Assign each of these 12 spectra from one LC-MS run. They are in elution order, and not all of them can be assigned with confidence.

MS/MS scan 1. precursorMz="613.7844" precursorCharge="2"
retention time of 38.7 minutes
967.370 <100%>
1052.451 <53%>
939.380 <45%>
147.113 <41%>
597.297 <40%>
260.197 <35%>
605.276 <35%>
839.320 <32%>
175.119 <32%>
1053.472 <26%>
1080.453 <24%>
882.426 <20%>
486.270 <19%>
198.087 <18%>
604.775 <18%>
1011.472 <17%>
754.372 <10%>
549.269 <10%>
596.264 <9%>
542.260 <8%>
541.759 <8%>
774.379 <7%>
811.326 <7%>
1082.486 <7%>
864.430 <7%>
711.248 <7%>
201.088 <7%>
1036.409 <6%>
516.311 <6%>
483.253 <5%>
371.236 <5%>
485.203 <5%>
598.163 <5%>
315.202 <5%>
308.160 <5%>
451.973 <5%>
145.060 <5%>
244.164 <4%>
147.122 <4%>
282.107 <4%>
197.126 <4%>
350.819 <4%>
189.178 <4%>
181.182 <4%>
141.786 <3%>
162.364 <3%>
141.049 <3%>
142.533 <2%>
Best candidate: GSAEQSEGAQLK with a sodium ion in place of a proton (+21.982 Da) (unlocalised) [90%]
Marked peaks:
b10: 967.370
a10: 939.380
y1: 147.113
y2: 260.197
prec-NH3²⁺: 605.276
b9: 839.320
b11: 1080.453
y8: 882.426
b3-H2O: 198.087
prec-H2O²⁺: 604.775
y9: 1011.472
y7: 754.372
y10²⁺+i: 542.260
y10²⁺: 541.759
y8-H2O: 864.430
b7: 711.248
internal AE: 201.088
y5: 516.311
b2: 145.060

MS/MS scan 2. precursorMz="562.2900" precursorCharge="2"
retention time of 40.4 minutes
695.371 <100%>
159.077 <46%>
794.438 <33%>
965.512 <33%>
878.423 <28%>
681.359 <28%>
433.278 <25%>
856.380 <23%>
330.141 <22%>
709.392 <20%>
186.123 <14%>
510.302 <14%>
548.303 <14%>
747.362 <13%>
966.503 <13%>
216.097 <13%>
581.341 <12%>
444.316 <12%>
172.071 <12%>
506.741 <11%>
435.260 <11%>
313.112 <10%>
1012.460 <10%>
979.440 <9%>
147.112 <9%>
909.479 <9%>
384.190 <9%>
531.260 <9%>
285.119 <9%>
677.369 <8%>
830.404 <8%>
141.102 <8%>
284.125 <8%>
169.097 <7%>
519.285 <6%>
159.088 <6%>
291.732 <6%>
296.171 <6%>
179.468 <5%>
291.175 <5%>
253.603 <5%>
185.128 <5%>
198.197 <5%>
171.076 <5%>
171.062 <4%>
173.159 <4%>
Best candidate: SAGNVFDK(cam)TK [70%]
Marked peaks:
y5: 695.371
b2: 159.077
y6: 794.438
y8: 965.512
y3: 433.278
b4: 330.141
y4: 548.303
b3: 216.097
internal GN: 172.071
b4-NH3: 313.112
y1: 147.112
y5-H2O: 677.369

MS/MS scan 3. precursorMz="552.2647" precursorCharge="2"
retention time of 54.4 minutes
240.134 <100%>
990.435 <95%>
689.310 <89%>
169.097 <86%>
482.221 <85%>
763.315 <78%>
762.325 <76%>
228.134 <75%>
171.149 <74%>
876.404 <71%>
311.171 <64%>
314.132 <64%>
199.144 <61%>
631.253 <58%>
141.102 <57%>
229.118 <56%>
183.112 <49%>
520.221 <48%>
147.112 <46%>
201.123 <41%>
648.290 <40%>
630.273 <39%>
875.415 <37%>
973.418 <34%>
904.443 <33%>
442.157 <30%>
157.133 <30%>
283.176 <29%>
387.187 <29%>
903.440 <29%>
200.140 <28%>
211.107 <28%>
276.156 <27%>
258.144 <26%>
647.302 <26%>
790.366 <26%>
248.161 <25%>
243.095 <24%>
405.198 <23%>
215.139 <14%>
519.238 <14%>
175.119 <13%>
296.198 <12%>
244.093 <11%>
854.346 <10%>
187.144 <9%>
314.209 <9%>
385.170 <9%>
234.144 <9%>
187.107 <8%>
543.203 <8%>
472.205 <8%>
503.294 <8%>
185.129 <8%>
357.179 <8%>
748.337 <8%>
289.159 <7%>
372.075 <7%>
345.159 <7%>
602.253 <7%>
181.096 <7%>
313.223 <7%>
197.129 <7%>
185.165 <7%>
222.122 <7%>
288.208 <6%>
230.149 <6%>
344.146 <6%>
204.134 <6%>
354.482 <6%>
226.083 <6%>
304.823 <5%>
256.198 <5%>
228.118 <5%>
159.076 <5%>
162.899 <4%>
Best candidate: LNLDQN(deam)EEK [60%] / LN(deam)LDQNEEK [20%] / LNLDQ(deam)NEEK [10%]
Marked peaks for the leading candidate:
y8: 990.435
y6: 763.315
b2: 228.134
y7: 876.404
y5-NH3: 631.253
y4: 520.221
y1: 147.112
y5: 648.290
y5-H2O: 630.273
y8-NH3: 973.418
y3-H2O: 387.187
a2: 200.140
b2-NH3: 211.107
y2: 276.156
y2-H2O: 258.144
y3: 405.198
internal LDQN(deam): 472.205
internal LDQ: 357.179
a3: 313.223

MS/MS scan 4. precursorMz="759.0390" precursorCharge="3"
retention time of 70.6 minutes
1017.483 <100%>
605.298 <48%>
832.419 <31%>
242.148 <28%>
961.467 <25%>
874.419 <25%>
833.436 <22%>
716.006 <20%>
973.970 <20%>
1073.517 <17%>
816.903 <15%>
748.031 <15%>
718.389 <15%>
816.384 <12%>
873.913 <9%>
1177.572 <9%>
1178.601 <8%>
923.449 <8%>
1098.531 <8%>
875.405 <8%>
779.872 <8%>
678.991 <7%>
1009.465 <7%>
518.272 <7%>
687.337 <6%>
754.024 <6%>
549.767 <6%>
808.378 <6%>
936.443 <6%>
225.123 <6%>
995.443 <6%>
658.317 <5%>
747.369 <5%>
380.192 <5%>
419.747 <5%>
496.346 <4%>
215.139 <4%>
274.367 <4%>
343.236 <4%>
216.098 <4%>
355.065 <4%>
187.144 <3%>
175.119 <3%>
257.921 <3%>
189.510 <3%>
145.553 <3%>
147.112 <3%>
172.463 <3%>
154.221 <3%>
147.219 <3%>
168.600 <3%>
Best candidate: LQSTVDNLGVQHENISAANSR and a sodium ion in place of a proton (+21.982 Da), position not fixed by the fragments [90%]
Marked peaks:
y19²⁺: 1017.483
y6: 605.298
y8: 832.419
b2: 242.148
y9: 961.467
y18²⁺: 973.970
y7: 718.389
y16²⁺: 873.913
b11: 1177.572
y17²⁺: 923.449
y10: 1098.531
y5: 518.272
y10²⁺: 549.767
b2-NH3: 225.123
internal QS: 216.098
y1: 175.119

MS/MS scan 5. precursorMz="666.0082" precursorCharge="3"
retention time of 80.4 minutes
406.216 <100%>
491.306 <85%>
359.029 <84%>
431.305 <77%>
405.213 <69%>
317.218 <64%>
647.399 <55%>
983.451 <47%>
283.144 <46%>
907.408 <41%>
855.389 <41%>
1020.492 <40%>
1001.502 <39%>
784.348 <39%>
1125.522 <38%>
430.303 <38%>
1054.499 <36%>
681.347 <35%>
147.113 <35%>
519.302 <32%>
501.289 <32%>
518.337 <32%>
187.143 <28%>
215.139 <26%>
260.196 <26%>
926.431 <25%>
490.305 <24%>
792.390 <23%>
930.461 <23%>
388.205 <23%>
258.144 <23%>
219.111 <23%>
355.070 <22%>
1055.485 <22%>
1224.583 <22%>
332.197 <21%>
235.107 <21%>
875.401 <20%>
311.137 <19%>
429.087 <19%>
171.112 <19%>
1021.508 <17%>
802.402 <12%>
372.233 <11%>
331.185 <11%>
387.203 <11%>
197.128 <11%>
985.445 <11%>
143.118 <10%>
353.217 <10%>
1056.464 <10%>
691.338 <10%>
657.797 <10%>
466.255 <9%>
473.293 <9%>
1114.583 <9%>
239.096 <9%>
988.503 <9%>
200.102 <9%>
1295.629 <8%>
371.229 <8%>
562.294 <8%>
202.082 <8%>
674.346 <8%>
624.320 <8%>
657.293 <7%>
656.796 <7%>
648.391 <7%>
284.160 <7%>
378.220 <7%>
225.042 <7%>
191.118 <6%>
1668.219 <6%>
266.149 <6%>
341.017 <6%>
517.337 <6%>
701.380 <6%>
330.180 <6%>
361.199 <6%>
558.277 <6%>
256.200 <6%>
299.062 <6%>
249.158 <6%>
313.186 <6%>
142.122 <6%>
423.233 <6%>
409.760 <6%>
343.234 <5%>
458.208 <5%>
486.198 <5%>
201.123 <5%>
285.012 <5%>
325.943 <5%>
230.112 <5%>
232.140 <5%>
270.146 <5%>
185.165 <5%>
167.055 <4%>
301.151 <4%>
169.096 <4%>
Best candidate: ITSVSNVAVAAGAACGGTPHGR [99%]
Molecular formula: C82H138N28O28S
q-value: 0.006
Order taken from the database: I1-T2, S3-V7, G17-T18, P19-H20, G21-R22
Marked peaks:
y11: 983.451
y9: 855.389
y8: 784.348
y13: 1125.522
y12: 1054.499
y7: 681.347
a2: 187.143
b2: 215.139
y10: 926.431
y14: 1224.583
b2-H2O: 197.128
y4: 466.255
y15: 1295.629
y6: 624.320
b3-H2O: 284.160
b7: 701.380
y2: 232.140

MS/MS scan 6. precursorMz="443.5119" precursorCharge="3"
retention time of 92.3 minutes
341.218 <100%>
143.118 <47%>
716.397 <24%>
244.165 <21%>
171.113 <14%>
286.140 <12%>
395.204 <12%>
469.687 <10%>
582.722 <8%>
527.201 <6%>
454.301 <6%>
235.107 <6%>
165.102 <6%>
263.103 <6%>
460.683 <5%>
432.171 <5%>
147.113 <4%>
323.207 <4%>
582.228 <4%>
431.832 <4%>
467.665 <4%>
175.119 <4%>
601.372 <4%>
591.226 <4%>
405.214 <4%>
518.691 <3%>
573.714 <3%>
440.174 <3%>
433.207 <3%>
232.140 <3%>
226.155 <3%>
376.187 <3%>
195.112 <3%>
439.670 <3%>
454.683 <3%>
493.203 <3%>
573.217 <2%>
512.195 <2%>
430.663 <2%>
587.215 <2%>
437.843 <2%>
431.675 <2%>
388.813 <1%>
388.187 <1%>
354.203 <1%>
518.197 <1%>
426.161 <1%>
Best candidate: FQDVGSFDYGR plus a calcium ion in place of two protons (+37.947 Da), site not determined [90%]
Marked peaks:
y3: 395.204
y8²⁺: 469.687
y10-NH3²⁺: 582.722
y9²⁺: 527.201
y8-H2O²⁺: 460.683
y10-H2O²⁺: 582.228
y1: 175.119
y10²⁺: 591.226
y9-NH3²⁺: 518.691
y2: 232.140
y9-H2O²⁺: 518.197

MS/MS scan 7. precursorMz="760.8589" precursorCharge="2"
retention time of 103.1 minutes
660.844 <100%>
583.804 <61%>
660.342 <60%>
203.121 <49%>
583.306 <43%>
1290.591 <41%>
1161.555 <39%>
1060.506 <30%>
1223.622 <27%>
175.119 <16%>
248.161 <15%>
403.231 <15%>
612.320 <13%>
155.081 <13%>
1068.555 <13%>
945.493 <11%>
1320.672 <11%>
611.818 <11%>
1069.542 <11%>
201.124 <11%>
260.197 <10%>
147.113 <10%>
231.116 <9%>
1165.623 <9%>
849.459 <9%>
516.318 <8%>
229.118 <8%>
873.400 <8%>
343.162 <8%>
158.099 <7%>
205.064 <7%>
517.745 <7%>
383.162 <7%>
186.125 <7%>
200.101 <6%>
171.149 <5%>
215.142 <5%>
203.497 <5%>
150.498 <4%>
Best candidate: MVETN(deam)DQWIVER [95%]
Molecular formula: C65H101N17O23S
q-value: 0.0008
Order taken from the database: M1-V2, N5-W8, V10-E11
Marked peaks:
a2: 203.121
y10: 1290.591
y9: 1161.555
y8: 1060.506
y1: 175.119
y3: 403.231
b2: 231.116
y4: 516.318

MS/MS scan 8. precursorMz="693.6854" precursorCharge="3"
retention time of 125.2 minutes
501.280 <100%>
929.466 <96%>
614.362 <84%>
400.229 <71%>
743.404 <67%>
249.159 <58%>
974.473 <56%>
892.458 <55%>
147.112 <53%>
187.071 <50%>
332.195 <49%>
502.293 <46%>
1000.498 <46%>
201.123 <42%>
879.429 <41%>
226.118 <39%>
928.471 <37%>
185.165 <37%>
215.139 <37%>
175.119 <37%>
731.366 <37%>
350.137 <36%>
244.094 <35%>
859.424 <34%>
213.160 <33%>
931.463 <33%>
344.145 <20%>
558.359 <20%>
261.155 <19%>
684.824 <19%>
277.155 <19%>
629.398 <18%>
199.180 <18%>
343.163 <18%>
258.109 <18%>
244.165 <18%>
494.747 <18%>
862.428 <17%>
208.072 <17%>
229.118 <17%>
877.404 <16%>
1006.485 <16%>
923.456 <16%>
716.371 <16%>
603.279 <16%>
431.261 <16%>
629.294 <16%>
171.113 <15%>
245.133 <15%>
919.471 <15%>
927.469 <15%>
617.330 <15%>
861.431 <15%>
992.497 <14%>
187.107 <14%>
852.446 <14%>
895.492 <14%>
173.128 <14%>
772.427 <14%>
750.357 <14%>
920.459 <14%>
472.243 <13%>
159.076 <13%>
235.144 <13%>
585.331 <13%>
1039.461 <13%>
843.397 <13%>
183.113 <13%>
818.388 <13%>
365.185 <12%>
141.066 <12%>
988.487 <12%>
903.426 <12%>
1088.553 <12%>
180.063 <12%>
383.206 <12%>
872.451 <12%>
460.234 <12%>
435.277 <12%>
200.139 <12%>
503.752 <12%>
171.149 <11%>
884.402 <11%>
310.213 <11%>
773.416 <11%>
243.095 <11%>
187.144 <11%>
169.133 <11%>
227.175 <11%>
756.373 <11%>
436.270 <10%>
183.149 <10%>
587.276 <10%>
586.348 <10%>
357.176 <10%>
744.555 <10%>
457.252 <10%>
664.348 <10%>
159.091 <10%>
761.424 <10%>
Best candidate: LPVLSDFM(ox)SAAGEEITPGAR picked at isotope +2 [99%]
Molecular formula: C90H145N23O31S
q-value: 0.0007
Order taken from the database: L1-V3, L4-F7, P17-A19
Marked peaks:
y5: 501.280
y9: 929.466
y6: 614.362
y4: 400.229
y7: 743.404
y10: 1000.498
internal PGA: 226.118
y1: 175.119
internal SDF: 350.137
internal AGE: 258.109
b9: 1006.485
b8: 919.471
b7: 772.427
b9-H2O: 988.487
y4-NH3: 383.206
y8: 872.451
y17²⁺: 884.402
b3: 310.213
a2: 183.149

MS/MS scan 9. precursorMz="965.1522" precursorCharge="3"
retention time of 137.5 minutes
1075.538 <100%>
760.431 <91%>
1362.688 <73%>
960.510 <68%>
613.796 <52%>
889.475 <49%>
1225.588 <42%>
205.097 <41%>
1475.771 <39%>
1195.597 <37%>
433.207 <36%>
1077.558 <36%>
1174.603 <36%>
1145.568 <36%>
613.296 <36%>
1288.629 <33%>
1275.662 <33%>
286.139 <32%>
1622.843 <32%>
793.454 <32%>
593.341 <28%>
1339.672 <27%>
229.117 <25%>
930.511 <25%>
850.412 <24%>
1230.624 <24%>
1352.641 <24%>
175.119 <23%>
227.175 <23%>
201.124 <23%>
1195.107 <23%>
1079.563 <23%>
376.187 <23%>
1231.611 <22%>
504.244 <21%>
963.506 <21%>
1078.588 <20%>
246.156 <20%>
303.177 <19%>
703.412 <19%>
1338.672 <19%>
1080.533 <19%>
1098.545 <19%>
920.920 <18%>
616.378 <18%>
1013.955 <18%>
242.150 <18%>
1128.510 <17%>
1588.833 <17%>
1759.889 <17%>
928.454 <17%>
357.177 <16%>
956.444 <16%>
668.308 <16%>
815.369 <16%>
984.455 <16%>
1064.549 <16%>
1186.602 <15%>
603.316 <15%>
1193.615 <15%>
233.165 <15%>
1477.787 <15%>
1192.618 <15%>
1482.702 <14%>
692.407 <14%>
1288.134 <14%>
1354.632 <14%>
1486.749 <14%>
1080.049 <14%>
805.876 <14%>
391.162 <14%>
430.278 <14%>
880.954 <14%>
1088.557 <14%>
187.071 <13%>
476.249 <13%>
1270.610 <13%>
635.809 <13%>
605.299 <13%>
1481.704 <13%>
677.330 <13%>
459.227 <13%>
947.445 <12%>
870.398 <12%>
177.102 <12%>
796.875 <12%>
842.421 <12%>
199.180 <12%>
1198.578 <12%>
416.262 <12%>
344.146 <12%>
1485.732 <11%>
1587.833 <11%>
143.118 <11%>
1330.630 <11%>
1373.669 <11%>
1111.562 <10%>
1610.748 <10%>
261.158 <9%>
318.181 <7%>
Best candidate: FGLDAVDQSSLHFLSTVDAEGSSLLGAR picked at isotope +1 [99%]
Molecular formula: C126H198N34O44
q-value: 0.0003
Order taken from the database: F1-G2, D7-L11, S23-L24
Marked peaks:
y11: 1075.538
y8: 760.431
y14: 1362.688
y10: 960.510
y9: 889.475
b2: 205.097
y15: 1475.771
b4: 433.207
y12: 1174.603
y22²⁺: 1145.568
y25²⁺+i: 1288.629
y13: 1275.662
internal GLD: 286.139
y16: 1622.843
internal LD: 229.117
y24²⁺: 1230.624
y1: 175.119
internal LL: 227.175
internal SL: 201.124
y23²⁺: 1195.107
b5: 504.244
y2: 246.156
y3: 303.177
y7: 703.412
y6: 616.378
internal LGA: 242.150
y17: 1759.889
internal GLDA: 357.177
b6: 603.316
internal FL-CO: 233.165
y25²⁺: 1288.134
internal DA: 187.071
a5: 476.249
b12: 1270.610
b12²⁺: 635.809
a2: 177.102
internal LL-CO: 199.180
y4: 416.262
internal FL: 261.158
b3: 318.181

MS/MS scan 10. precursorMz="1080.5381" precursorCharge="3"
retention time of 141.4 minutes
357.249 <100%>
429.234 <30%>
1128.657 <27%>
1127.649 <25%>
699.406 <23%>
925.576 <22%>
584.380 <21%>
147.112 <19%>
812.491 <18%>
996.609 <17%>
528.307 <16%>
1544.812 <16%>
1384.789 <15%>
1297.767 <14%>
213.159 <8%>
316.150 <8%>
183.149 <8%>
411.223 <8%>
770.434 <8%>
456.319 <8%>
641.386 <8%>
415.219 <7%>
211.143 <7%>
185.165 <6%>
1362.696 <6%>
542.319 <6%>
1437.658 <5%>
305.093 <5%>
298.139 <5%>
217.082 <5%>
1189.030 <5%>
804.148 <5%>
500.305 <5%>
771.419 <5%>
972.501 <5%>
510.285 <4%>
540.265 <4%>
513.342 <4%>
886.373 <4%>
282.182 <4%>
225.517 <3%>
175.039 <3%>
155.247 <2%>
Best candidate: IVSEVLESN(deam)GSSSM(ox)GTVC(cam)SGIMALLDAGVPLK picked at isotope +1 [85%]
Molecular formula: C136H232N34O50S3
Order taken from the database: I1-V2, S3-E4, S8-N9, G10-M14, G15-V17, G20-I21, P30-L31
Marked peaks:
y3: 357.249
b4: 429.234
y11+i: 1128.657
y11: 1127.649
y7: 699.406
y9: 925.576
y6: 584.380
y1: 147.112
y8: 812.491
y10: 996.609
b5: 528.307
y15: 1544.812
y14: 1384.789
y13: 1297.767
b2: 213.159
internal VSE: 316.150
internal PL-CO: 183.149
b4-H2O: 411.223
b7: 770.434
y4: 456.319
b6: 641.386
internal VSEV: 415.219
internal PL: 211.143
a2: 185.165
b14: 1437.658
internal C(cam)SG: 305.093
internal VSE-H2O: 298.139
internal SE: 217.082
a5: 500.305
b9: 972.501
b5-H2O: 510.285
y5: 513.342
b3-H2O: 282.182

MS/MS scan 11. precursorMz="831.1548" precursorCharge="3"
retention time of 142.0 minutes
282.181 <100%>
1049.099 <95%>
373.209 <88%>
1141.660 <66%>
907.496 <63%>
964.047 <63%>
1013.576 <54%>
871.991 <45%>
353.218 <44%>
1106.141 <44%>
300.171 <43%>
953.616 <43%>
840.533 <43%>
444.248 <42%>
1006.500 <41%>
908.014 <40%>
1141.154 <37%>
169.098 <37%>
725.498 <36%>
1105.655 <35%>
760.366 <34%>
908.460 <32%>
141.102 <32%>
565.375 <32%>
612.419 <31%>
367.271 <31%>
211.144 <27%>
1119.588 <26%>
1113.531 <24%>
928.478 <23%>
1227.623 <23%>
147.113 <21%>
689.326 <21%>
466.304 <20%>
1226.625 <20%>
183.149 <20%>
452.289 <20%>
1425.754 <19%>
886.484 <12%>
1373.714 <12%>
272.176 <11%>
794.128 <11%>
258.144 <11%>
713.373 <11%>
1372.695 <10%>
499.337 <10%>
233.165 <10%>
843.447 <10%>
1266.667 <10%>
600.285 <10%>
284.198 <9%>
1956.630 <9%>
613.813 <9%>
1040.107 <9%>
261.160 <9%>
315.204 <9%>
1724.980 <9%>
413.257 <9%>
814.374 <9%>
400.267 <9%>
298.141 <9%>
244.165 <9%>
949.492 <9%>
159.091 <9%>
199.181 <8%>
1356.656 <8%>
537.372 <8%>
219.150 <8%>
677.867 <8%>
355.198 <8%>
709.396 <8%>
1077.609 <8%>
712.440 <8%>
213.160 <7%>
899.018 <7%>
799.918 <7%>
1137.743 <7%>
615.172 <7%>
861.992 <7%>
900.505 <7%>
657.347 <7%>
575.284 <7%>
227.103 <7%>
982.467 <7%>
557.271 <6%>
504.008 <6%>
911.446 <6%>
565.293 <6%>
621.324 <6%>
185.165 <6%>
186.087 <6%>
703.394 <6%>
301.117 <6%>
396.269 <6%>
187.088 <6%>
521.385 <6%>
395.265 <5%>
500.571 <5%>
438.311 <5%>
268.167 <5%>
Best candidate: LPAIAVLAPLDEEALLDILVRPK and a sodium ion in place of a proton (+21.982 Da), position not fixed by the fragments [90%]
Marked peaks:
b3: 282.181
y19²⁺: 1049.099
y21²⁺+i: 1141.660
y16²⁺: 907.496
y17²⁺: 964.047
y18²⁺: 1013.576
y15²⁺: 871.991
internal PAIA: 353.218
y8: 953.616
y7: 840.533
y21²⁺: 1141.154
internal PA: 169.098
y6: 725.498
y20²⁺: 1105.655
internal PA-CO: 141.102
b6: 565.375
y5: 612.419
a4: 367.271
b2: 211.144
y1: 147.113
b5: 466.304
a2: 183.149
internal PAIAV: 452.289
b14: 1425.754
y4: 499.337
internal IAV: 284.198
y19-H2O²⁺: 1040.107
y15-H2O: 1724.980
y3: 400.267
y2: 244.165
y12²⁺: 709.396
internal VL: 213.160
y10: 1137.743
internal VL-CO: 185.165
b4: 395.265

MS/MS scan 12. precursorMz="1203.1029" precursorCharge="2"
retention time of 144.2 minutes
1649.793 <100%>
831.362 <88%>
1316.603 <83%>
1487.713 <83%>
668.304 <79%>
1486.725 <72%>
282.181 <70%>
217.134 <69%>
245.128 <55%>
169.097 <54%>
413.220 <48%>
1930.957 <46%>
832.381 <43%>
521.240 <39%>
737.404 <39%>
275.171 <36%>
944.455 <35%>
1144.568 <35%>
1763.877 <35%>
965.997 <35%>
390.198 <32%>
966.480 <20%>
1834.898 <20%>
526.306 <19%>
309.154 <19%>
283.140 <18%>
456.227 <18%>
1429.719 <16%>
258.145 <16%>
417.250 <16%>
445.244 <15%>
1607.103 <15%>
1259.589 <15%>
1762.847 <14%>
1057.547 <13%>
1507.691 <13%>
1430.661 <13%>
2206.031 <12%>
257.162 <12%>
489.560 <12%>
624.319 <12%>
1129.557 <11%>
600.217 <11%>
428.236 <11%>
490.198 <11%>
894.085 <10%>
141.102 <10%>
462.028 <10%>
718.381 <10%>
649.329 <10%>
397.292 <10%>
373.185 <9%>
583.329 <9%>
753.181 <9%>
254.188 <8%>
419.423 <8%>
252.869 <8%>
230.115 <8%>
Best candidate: GATPFPAIYGIGDSLIYFMDQK picked at isotope +1 [99%]
Molecular formula: C113H166N24O32S
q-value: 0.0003
Order taken from the database: G1-T3, P4-F5, P6-A7, Q21-K22
Marked peaks:
y14: 1649.793
y6: 831.362
y11: 1316.603
y5: 668.304
y13: 1486.725
internal PAI: 282.181
internal PF-CO: 217.134
internal PF: 245.128
internal PA: 169.097
internal PFPA: 413.220
y17: 1930.957
y4: 521.240
b8-H2O: 737.404
y2: 275.171
y7: 944.455
y9: 1144.568
y17²⁺: 965.997
y3: 390.198
internal PFPAI: 526.306
b4-H2O: 309.154
b5-H2O: 456.227
y12: 1429.719
y2-NH3: 258.145
internal PAIY: 445.244
y10: 1259.589
y15: 1762.847
y8: 1057.547
y2-H2O: 257.162
b7-H2O: 624.319
y20-H2O²⁺: 1129.557
internal PA-CO: 141.102
b3: 230.115

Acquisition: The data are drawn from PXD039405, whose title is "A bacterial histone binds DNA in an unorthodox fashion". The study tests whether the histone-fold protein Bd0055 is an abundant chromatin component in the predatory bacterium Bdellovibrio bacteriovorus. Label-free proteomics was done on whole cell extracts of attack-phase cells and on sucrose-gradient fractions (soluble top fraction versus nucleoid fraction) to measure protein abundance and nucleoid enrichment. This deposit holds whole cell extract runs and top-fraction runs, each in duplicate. Whole cell extracts or sucrose-gradient fractions digested with LysC/trypsin (iST PreOmics kit); nano-LC C18 with DMSO/formic acid gradients; data-dependent positive mode on Q Exactive (HCD) or LTQ Orbitrap Velos (CID); MaxQuant label-free quantification. Recorded for this sample: organism: Bdellovibrio bacteriovorus; material: cells; extract: whole cell extract; method: Q Exactive, HCD, 120 min gradient. Proteins were cut into peptides with trypsin. Fragmented using HCD.